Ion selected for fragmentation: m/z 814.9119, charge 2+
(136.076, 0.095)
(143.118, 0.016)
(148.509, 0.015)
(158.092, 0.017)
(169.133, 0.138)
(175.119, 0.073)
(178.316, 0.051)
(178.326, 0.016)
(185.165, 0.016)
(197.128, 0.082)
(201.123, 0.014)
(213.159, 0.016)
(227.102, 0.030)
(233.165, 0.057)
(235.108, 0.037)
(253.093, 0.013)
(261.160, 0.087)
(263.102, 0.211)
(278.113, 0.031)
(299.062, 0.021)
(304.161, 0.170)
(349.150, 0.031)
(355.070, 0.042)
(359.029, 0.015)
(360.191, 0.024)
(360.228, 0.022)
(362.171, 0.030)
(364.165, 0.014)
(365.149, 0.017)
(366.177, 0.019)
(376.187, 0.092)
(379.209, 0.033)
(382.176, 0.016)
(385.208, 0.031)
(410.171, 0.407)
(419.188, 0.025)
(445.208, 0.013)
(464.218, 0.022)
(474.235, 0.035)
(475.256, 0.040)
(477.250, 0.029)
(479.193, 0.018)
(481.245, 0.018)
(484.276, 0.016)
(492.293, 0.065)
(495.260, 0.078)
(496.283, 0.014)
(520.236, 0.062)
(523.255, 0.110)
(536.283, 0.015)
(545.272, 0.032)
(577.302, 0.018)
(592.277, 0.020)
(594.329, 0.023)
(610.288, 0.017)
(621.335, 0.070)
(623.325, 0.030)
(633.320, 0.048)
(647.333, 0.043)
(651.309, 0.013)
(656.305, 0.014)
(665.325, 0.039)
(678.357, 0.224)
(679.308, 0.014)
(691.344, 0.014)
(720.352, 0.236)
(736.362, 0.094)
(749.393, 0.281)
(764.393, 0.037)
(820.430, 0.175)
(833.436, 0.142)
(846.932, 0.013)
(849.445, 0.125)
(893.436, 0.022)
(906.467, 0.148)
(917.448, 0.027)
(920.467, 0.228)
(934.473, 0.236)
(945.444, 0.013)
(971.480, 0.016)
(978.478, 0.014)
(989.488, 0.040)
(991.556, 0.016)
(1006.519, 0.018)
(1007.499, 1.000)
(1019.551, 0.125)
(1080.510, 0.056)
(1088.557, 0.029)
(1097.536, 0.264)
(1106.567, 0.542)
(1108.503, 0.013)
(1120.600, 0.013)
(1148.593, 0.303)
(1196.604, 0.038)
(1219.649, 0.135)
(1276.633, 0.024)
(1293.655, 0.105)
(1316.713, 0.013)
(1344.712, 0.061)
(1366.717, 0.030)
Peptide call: FDFLVSSLSITDER
Chance of being right: 99%
Modifications: none
Formula: C73H113N17O25
Calculated monoisotopic mass: 1627.8094 Da
Precursor mass error: -0.1 ppm
Intensity explained: 52%
Cleavages seen: 12 of 13
Neutral mass: 1627.809 Da
Assigned peaks: 175.119 y1 +R | 304.161 y2 +E | 419.188 y3 +D | 520.236 y4 +T | 633.320 y5 +I | 720.352 y6 +S | 833.436 y7 +L | 920.467 y8 +S | 1007.499 y9 +S | 1106.567 y10 +V | 1219.649 y11 +L | 1366.717 y12 +F | 263.102 b2 +FD | 410.171 b3 +F | 523.255 b4 +L | 158.092 y1-NH3 | 989.488 y9-H2O | 1088.557 y10-H2O | 545.272 y10-NH3(2+) | 691.344 b6-H2O | 235.108 a2 | 382.176 a3 | 495.260 a4 | 185.165 int(LV-CO) | 201.123 int(SL) | 213.159 int(LV) | 233.165 int(FL-CO) | 261.160 int(FL) | 360.228 int(FLV) | 376.187 int(DFL) | 475.256 int(DFLV)
Further peaks fit a co-eluting peptide: AAIEVHDIGLEPVYNAAGELGFR [z=3] - 379.209 y3 | 385.208 b4 | 484.276 b5 | 492.293 y4 | 621.335 b6 | 678.357 y6 | 736.362 b7 | 749.393 y7 | 820.430 y8 | 849.445 b8 | 906.467 b9 | 934.473 y9 | 1019.551 b10 | 1097.536 y10 | 1148.593 b11 | 1196.604 y11 | 1293.655 y12 | 1344.712 b13

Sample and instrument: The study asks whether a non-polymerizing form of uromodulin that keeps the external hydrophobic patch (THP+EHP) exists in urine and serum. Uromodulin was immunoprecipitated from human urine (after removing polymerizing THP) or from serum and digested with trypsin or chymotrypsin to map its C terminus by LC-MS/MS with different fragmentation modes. Recorded for this sample: organism: Homo sapiens; method: Orbitrap Fusion Lumos, trypsin digest, EThcD. The proteins were cleaved with trypsin. The fragmentation method was HCD.